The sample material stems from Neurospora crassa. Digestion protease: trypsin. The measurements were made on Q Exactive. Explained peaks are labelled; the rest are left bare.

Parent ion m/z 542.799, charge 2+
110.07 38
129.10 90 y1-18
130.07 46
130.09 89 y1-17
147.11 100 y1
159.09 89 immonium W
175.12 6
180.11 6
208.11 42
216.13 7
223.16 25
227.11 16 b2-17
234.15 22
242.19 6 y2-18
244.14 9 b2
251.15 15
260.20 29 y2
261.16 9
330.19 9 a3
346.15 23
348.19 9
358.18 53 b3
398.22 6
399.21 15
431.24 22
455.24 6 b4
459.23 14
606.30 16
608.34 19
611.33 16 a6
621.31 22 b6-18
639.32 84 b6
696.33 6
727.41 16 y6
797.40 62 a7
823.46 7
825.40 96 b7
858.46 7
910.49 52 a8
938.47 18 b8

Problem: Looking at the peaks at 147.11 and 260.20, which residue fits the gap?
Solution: The gap is 113.09, which matches leucine or isoleucine (L/I), residue mass 113.08.

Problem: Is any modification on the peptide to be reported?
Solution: No, none.

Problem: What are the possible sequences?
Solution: {"SRNPPSWLK": "99%"}

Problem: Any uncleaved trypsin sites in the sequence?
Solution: The missed-cleavage count is 1, with no cut after R2.

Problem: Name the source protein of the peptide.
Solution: 40S ribosomal protein S13 (NCU03038, Q7SDH0), residues 19 to 27.

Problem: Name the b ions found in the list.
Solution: b2, b3, b4, b6, b7 and b8.

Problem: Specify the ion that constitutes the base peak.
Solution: For m/z 147.11, the assignment is y1: the last residue (K), charge 1+.